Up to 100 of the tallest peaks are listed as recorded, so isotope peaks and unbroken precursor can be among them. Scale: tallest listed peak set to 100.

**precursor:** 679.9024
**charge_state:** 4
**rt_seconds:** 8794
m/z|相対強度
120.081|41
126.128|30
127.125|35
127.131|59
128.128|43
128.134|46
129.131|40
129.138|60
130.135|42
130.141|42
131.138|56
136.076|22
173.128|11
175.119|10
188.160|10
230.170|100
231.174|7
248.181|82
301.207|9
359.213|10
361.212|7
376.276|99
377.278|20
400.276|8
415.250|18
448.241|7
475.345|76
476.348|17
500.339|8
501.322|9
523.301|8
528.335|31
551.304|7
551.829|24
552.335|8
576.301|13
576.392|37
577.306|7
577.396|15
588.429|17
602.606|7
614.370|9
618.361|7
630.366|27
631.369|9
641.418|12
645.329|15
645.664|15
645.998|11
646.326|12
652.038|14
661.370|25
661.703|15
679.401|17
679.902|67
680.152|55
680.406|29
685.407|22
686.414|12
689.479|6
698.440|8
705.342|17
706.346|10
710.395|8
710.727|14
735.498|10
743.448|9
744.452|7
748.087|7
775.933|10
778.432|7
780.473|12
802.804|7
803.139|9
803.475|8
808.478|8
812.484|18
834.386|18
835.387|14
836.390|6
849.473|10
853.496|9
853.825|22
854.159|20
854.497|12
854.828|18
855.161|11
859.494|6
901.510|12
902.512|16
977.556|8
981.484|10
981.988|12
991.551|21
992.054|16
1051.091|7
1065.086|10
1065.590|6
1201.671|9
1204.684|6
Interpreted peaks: y1 376.276, y2 475.345, y3 588.429, y4 735.498, b1 359.213, b6 2+ 551.829, b10 3+ 523.301, b13 3+ 618.361, b14 2+ 991.551, b14 3+ 661.370, b15 2+ 1065.086, b15 3+ 710.395, b16 3+ 748.087, b10-NH3 2+ 775.933, precursor 4+ 679.902, immonium F 120.081, cleaved tag 230.170, reporter 126.128, reporter 127.125, reporter 127.131, reporter 128.128, reporter 128.134, reporter 129.131, reporter 129.138, reporter 130.135, reporter 130.141, reporter 131.138, cleaved tag M+1 231.174, y1 M+1 377.278, y2 M+1 476.348, b6 2+ M+1 552.335, b14 3+ M+1 661.703, precursor 4+ M+1 680.152, precursor 4+ M+2 680.406, b15 3+ M+1 710.727, b14 2+ M+1 992.054, b15 2+ M+1 1065.590
Sequences that fit:
1. (tmt)-EASEVK(tmt)PPRDITAEFLVK(tmt): fairly confident
Mods: a TMT 6/10/11-plex tag on the N-terminus, a TMT 6/10/11-plex tag on K6 and a TMT 6/10/11-plex tag on K18
Chemical formula: C115[13C]12H209N26[15N]3O35
Calculated monoisotopic mass: 2715.5780 Da
Precursor error: +0.9 ppm
Intensity explained: 58%
Bonds covered: 8 of 17
Organism: Homo sapiens
Observed mass: 2715.580 Da
Order not shown by the fragments: A2-K6, P7-D10, I11-A13

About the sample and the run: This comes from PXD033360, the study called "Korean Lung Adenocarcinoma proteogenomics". Organism(s): Homo sapiens. Proteolysis: trypsin. Instrument: Q Exactive (fragmentation by HCD).